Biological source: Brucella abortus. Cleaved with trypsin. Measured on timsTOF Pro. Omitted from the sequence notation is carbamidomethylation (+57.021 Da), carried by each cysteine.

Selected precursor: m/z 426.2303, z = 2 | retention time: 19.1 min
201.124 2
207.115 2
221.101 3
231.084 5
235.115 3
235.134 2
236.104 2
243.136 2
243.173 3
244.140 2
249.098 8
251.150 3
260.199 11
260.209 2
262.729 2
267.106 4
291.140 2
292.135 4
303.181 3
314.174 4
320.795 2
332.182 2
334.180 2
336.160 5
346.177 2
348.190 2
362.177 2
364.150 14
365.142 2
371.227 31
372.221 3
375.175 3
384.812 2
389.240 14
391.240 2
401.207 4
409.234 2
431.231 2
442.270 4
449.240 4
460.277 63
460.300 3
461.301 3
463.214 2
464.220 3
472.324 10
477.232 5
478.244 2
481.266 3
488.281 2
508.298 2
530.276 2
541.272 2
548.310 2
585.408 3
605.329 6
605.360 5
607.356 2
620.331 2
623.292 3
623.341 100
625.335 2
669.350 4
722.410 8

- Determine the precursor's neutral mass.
  Computed: 850.446 Da. Method: (m/z − 1.00728) × 2.

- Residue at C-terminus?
  Lysine, K.

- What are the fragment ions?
  260.199 y2 | 389.240 y3 | 460.277 y4 | 623.341 y5 | 722.410 y6 | 243.173 y2-17 | 371.227 y3-18 | 442.270 y4-18 | 605.329 y5-18 | 201.124 a2 | 243.136 int. EL | 334.180 int. VYA | 364.150 int. YAE | 477.232 int. YAEL

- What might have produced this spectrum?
  EVYAELK
Estimated probability: 99%
Alternative assignments: none close

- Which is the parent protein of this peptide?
  UPF0335 protein BruAb1_1737 (BruAb1_1737, Q57BC9), residues 40 to 46.

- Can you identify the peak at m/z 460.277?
  m/z 460.277 is assigned as y4, that is, the last 4 residues (AELK), charge 1+.